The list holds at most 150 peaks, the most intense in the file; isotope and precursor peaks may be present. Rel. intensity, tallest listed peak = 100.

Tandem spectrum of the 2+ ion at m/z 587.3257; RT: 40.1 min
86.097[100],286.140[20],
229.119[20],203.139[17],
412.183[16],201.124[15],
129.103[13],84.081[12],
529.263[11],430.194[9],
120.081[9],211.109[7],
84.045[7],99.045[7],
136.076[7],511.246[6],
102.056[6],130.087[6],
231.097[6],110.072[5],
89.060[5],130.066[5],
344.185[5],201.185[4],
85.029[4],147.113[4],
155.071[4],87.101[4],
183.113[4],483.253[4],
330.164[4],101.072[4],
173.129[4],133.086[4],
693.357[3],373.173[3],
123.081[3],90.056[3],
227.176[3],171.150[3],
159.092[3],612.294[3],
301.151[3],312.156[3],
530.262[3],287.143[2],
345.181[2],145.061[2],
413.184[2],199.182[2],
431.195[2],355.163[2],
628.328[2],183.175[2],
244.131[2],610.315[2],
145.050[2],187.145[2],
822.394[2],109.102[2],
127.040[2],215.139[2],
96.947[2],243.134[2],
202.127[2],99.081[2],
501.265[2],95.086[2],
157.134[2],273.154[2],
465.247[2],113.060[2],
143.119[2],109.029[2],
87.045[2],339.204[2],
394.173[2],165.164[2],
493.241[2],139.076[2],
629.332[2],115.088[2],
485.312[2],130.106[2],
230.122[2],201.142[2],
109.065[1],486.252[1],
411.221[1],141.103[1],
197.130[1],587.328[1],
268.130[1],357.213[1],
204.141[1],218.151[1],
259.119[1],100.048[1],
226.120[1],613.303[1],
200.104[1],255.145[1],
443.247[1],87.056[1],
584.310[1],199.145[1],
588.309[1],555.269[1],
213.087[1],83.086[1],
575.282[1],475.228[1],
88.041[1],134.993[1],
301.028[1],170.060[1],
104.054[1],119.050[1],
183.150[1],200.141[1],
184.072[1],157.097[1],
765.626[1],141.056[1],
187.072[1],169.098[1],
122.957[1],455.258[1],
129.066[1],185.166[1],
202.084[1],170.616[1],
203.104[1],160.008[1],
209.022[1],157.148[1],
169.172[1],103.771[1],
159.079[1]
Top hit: (+27.99)-TVGSGVVTEILA - 0.85
Theoretical neutral mass: 1172.6289 Da | Organism: Nitrospira moscoviensis | Order not shown by the fragments: T1-V2, T8-I10
Peaks accounted for: Imm-E-H2O (84.05), Imm-L/I (86.10), Imm-L/I 13C (87.10), y1 (90.06), a1 (102.06), internal VG-CO (129.10), internal VG-CO 13C (130.11), internal GS (145.06), internal VG (157.10), internal VV-CO (171.15), internal GSG-H2O (184.07), internal VV (199.15), internal IL-CO (199.18), a2 (201.12), internal GSG (202.08), internal TE-CO (203.10), y2 (203.14), y2 13C (204.14), b2-H2O (211.11), internal TE-H2O (213.09), internal EI-CO (215.14), internal VGS-H2O (226.12), internal IL (227.18), b2 (229.12), b2 13C (230.12), internal TE (231.10), internal EI (243.13), internal VGS (244.13), b3-H2O (268.13), b3 (286.14), b3 13C (287.14), internal VGSG (301.15), internal VTE-H2O (312.16), internal VTE (330.16), internal TEI (344.19), b4-H2O (355.16), internal GVVT (357.21), b4 (373.17), b5-H2O (412.18), b5-H2O 13C (413.18), b5 (430.19), b5 13C (431.20), internal VTEI (443.25), a6 (501.27), b6 (529.26), b6 13C (530.26), b7-H2O (610.32), b7 (628.33), b7 13C (629.33)

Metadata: The sample under study is from Nitrospira moscoviensis. Sample details: strain: M-1; genome: NZ_CP011801.1; material: cells; medium: NOB mineral salts medium with nitrite; setting: membrane bioreactor, steady state; extract: membrane protein fraction (DDM solubilised). Protease used: trypsin. Spectra from Q Exactive.